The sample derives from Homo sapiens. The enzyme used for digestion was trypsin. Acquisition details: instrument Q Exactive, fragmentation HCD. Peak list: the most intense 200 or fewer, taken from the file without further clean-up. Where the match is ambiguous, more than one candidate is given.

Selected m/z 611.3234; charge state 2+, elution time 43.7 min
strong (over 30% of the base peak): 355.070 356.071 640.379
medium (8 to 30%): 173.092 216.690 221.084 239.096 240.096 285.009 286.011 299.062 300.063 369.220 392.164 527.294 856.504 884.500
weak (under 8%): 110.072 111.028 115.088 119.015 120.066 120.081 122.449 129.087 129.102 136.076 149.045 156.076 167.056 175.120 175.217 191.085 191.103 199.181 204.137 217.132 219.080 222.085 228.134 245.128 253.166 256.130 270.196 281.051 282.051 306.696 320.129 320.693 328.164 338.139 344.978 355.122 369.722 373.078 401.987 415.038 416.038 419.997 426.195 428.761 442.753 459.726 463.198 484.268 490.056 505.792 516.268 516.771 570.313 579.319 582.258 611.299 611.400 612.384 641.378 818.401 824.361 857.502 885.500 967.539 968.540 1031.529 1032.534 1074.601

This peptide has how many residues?
Number of residues: 10.

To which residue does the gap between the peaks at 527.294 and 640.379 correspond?
Subtraction gives 113.085, which matches the residue mass of leucine or isoleucine (L/I) (113.084).

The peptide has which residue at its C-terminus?
Residue: threonine (T).

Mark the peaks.
120.066 [y1]; 191.103 [y2]; 338.139 [y3]; 582.258 [y5]; 270.196 [b2]; 527.294 [b4]; 640.379 [b5]; 320.693 [b5^2]; 369.220 [b6^2]; 884.500 [b7]; 442.753 [b7^2]; 1031.529 [b8]; 516.268 [b8^2]; 173.092 [y2-H2O]; 320.129 [y3-H2O]; 253.166 [b2-NH3]; 967.539 [b8-CH4SO]; 612.384 [a5]; 856.504 [a7]; 579.319 [p-CH4SO^2]; 392.164 [int. PFM(ox)]; 120.081 [immonium F]; 369.722 [b6^2 13C]; 516.771 [b8^2 13C]; 641.378 [b5 13C]; 857.502 [a7 13C]; 885.500 [b7 13C]; 968.540 [b8-CH4SO 13C]; 1032.534 [b8 13C]

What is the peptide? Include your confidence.
IRQELPFM(ox)AT, probability 99%

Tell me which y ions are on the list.
y1, y2, y3 and y5.

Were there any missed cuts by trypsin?
1 (after R2).